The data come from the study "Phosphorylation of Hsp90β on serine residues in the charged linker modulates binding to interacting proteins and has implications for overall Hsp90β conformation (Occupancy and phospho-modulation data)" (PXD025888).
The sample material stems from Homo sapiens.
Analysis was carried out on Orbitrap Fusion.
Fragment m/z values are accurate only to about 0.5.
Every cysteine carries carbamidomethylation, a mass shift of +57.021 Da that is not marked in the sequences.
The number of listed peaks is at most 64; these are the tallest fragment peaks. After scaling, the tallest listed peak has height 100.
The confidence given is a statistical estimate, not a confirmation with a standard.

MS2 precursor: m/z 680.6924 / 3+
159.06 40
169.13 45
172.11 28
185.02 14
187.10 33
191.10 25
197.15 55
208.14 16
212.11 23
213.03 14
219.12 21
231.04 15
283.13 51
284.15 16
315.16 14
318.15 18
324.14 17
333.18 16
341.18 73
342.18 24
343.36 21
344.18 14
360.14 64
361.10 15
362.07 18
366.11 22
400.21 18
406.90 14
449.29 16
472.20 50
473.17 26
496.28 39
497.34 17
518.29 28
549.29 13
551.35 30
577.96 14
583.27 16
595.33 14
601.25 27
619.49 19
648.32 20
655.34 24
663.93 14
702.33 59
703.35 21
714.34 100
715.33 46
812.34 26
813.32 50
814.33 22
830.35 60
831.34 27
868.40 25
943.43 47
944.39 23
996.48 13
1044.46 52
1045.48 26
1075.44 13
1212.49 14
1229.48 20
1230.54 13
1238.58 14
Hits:
- FAK(+8)PVYPGQTLQTEMWK(+8) - confident, 99%
Modifications: a heavy SILAC label on K3 and a heavy SILAC label on K17
Chemical formula: C83[13C]12H142N18[15N]4O25S
Share of listed intensity explained: 54%
Cleavages seen: 12 of 16
Protein's organism: Homo sapiens
Observed mass: 2039.055 Da
Residues the ladder does not order: F1-A2, K3-V5, W16-K17
Annotation:
159.06,W immonium
191.10,a2
219.12,b2
324.14,y2-NH3
341.18,y2
472.20,y3
549.29,b10^2+
551.35,b5
583.27,y4-H2O
601.25,y4
663.93,y11^2+
702.33,y5
703.35,y5 M+1
714.34,b6
715.33,b6 M+1
812.34,y6-H2O
813.32,y6-NH3
814.33,y6-NH3 M+1
830.35,y6
831.34,y6 M+1
868.40,b8
943.43,y7
944.39,y7 M+1
996.48,b9
1044.46,y8
1045.48,y8 M+1
1229.48,y10
1230.54,y10 M+1